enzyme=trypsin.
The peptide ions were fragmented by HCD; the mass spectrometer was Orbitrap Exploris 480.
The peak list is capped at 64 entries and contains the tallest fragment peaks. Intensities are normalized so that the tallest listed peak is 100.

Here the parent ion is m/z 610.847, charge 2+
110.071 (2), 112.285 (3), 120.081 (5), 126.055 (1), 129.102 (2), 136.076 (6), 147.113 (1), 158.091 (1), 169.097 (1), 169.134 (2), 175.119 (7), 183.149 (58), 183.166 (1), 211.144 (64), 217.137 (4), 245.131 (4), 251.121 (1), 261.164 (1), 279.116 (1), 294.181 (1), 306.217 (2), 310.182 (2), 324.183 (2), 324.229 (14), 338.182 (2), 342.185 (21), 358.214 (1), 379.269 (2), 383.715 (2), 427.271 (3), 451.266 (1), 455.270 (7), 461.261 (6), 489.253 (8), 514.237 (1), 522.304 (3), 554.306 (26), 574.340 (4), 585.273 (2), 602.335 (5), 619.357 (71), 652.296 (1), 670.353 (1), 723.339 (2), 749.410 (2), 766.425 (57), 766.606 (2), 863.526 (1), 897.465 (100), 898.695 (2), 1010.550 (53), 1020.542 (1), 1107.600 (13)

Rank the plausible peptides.
LPIMFPALYR (confidence 99%)

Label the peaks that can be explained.
175.12 = y1, 338.18 = y2, 451.27 = y3, 522.30 = y4, 619.36 = y5, 310.18 = y5^2, 766.43 = y6, 383.72 = y6^2, 897.47 = y7, 1010.55 = y8, 1107.60 = y9, 554.31 = y9^2, 211.14 = b2, 324.23 = b3, 455.27 = b4, 602.34 = b5, 158.09 = y1-NH3, 306.22 = b3-H2O, 183.15 = a2, 427.27 = a4, 574.34 = a5, 169.10 = PA internal, 217.14 = IM-CO internal, 245.13 = IM internal, 251.12 = MF-CO internal, 279.12 = MF internal, 342.19 = PIM internal, 489.25 = PIMF internal, 120.08 = imm. F, 136.08 = imm. Y

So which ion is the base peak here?
The ion at m/z 897.465 is y7, corresponding to the last 7 residues (MFPALYR), charge 1+.